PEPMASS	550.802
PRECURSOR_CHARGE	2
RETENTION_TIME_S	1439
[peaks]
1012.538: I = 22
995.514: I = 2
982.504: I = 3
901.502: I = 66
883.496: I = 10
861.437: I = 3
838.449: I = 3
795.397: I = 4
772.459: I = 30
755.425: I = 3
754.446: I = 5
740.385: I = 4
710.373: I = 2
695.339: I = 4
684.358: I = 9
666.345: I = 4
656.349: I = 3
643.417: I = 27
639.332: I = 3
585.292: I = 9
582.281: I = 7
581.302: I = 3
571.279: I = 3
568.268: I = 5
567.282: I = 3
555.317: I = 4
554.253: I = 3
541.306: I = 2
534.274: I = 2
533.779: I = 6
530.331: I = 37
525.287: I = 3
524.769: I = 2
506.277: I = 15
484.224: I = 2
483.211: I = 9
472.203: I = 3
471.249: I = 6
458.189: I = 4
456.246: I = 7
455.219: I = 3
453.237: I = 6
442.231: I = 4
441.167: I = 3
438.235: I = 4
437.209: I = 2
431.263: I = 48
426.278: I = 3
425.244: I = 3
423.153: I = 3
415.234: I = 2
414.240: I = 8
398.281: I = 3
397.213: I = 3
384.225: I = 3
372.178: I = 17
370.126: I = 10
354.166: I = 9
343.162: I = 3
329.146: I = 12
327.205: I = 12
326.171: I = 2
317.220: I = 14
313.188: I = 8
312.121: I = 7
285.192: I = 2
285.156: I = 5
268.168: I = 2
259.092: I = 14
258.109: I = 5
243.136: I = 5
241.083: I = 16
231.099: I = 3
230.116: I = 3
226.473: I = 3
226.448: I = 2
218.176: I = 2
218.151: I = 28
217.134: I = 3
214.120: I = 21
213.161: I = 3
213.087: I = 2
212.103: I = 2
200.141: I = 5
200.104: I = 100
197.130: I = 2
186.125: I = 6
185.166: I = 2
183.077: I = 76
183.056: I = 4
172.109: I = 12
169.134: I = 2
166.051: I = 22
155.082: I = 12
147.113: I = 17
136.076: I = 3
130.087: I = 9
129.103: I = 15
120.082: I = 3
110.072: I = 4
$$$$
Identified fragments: y1 +K = 147.113, y2 +A = 218.151, y3 +V = 317.220, y4 +N = 431.263, y5 +V = 530.331, y6 +L = 643.417, y7 +E = 772.459, y8 +E = 901.502, b2 +AQ = 200.104, b3 +E = 329.146, b4 +E = 458.189, b5 +L = 571.279, y1-H2O = 129.103, y1-NH3 = 130.087, y2-H2O = 200.141, y4-NH3 = 414.240, y7-H2O = 754.446, y7-NH3 = 755.425, y8-H2O = 883.496, y9-NH3 = 1012.538, y9-H2O++ = 506.277, b2-NH3 = 183.077, b3-NH3 = 312.121, b4-NH3 = 441.167, b5-NH3 = 554.253, a2 = 172.109, LV-CO internal = 185.166, VN-CO internal = 186.125, LV internal = 213.161, VN internal = 214.120, QE-CO internal = 230.116, EE-CO internal = 231.099, EE-H2O internal = 241.083, EL internal = 243.136, QE internal = 258.109, EE internal = 259.092, NVA internal = 285.156, VNV internal = 313.188, LVN internal = 327.205, EEL-H2O internal = 354.166, EEL internal = 372.178, VNVA internal = 384.225, ELVN internal = 456.246, EELV internal = 471.249
Assignment: AQEELVNVAK [very high]
Formula: C47H81N13O17
Monoisotopic mass: 1099.5873 Da
Backbone bonds with an ion: 8 of 9
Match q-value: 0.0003
Precursor neutral mass: 1099.589 Da
Order not shown by the fragments: A1-Q2

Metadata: The peptides come from proteins digested with trypsin. The spectra were recorded with HCD fragmentation.